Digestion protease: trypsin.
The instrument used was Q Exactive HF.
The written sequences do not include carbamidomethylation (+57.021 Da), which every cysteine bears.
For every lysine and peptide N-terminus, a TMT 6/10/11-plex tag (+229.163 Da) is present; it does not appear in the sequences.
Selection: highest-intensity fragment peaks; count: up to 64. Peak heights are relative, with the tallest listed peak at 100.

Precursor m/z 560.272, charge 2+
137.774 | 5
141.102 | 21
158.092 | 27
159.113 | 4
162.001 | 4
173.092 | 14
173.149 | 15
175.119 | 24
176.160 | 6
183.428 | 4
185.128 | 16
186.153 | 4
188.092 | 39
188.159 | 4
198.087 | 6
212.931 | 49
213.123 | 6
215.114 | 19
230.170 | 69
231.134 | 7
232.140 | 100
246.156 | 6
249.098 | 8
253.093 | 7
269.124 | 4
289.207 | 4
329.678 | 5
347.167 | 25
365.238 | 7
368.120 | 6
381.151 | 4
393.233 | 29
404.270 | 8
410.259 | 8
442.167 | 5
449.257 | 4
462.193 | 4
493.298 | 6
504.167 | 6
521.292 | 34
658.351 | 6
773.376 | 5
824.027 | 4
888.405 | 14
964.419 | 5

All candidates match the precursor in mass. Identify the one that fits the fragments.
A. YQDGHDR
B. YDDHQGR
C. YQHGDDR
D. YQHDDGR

YQHDDGR, candidate D.

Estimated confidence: 99%
Peak labels:
175.119,y1
232.140,y2
347.167,y3
462.193,y4
393.233,b1
521.292,b2
658.351,b3
773.376,b4
888.405,b5
158.092,y1-NH3
215.114,y2-NH3
365.238,a1
493.298,a2
253.093,int HD
368.120,int HDD
381.151,int QHD
230.170,whole tag